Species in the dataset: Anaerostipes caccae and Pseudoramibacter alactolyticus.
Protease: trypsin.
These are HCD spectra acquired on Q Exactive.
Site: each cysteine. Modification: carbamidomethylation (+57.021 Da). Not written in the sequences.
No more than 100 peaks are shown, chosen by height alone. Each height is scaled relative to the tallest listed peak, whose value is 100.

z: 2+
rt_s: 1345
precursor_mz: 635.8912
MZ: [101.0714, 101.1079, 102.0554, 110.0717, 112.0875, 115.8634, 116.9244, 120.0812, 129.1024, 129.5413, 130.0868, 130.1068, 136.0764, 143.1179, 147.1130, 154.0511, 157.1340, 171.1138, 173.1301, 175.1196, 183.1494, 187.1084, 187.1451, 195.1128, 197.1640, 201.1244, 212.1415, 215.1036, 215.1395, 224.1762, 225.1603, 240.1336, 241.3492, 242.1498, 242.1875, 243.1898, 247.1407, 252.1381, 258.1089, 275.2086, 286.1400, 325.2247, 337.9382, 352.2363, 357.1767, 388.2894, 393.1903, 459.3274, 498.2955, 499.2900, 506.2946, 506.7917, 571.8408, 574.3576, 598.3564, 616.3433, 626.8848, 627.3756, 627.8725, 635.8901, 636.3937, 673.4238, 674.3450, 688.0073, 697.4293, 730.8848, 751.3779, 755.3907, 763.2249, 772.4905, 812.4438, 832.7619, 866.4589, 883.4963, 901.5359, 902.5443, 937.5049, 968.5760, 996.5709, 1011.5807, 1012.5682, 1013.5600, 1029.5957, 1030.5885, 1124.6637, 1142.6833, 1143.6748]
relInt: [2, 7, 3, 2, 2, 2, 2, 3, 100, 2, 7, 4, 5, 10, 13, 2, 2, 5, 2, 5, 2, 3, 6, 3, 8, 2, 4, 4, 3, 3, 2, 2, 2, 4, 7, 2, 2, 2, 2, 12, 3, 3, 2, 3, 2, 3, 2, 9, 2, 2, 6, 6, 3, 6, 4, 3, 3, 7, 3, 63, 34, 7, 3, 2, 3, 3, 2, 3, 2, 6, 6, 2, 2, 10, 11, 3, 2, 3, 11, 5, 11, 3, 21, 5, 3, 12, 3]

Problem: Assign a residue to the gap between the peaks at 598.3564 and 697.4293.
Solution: The step is 99.0729; valine (V) has residue mass 99.0684 and matches it.

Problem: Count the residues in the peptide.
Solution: 11 residues long.

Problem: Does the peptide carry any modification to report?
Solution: No, none to report.

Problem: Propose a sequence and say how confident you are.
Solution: KIQEVVDALKK (confidence 99%)

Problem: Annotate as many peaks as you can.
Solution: y1 (147.1130), y2 (275.2086), y3 (388.2894), y4 (459.3274), y5 (574.3576), y6 (673.4238), y7 (772.4905), y8 (901.5359), y9 (1029.5957), y10 (1142.6833), y10++ (571.8408), b2 (242.1875), b4 (499.2900), b5 (598.3564), b6 (697.4293), b7 (812.4438), b8 (883.4963), b9 (996.5709), b10 (1124.6637), y1-H2O (129.1024), y1-NH3 (130.0868), y9-H2O (1011.5807), y9-NH3 (1012.5682), y9-H2O++ (506.2946), b2-H2O (224.1762), b2-NH3 (225.1603), b3-H2O (352.2363), b8-NH3 (866.4589), a1 (101.1079), a9 (968.5760), p-H2O++ (626.8848), p-NH3++ (627.3756), p++ (635.8901), internal VD-CO (187.1084), internal VD (215.1036), internal IQ (242.1498), internal QE (258.1089), internal VDA (286.1400), internal QEV (357.1767), Imm-Q (101.0714), Imm-E (102.0554), y1-H2O isotope (130.1068), b2 isotope (243.1898), y9-H2O++ isotope (506.7917), p-NH3++ isotope (627.8725), p++ isotope (636.3937), y8 isotope (902.5443)